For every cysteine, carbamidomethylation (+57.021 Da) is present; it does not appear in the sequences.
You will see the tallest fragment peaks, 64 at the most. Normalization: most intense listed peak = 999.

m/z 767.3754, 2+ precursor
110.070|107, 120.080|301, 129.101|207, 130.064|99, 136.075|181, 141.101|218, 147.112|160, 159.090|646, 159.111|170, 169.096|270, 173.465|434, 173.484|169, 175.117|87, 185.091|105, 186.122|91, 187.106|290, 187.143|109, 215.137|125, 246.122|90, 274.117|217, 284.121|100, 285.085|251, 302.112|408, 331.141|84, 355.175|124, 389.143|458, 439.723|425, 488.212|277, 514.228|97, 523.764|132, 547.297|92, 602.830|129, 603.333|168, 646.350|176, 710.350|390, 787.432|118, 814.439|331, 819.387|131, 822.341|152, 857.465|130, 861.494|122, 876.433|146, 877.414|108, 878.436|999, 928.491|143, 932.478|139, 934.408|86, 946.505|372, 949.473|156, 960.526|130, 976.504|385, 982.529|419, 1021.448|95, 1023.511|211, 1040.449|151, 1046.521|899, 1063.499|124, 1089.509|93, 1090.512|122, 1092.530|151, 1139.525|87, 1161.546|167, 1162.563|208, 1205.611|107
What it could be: {"VSWDPAPAPVM[+15.9949]GYK": "confident"}
Formula: C71H104N16O20S
Calculated mass: 1532.7334 Da
Bond coverage: 8 of 13
Measured neutral mass: 1532.736 Da
Residues whose order the peaks leave open: V1-S2, P7-A8, P9-V10, M11-Y13
Assignments:
- y8, 878.436
- y10, 1046.521
- imm(W), 159.090
- int. SWD, 389.143
- y8++, 439.723
- y10-CH4SO, 982.529
- y6, 710.350
- y8-CH4SO, 814.439
- b2, 187.106
- b4, 488.212
- b2-H2O, 169.096
- y1-H2O, 129.101
- imm(Y), 136.075
- y6-CH4SO, 646.350
- a2, 159.111
- y11, 1161.546
- y1, 147.112
- y9, 949.473
- y10++, 523.764
- b3-H2O, 355.175
- int. DPA, 284.121
- y4, 514.228

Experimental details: Sampled organism(s): Labeo rohita. Recorded for this sample: material: intestine tissue; treatment: vehicle (PBS injection); time: 48 hours post infection. Digestion: trypsin. Fragment spectra were generated by HCD and measured on Orbitrap Fusion.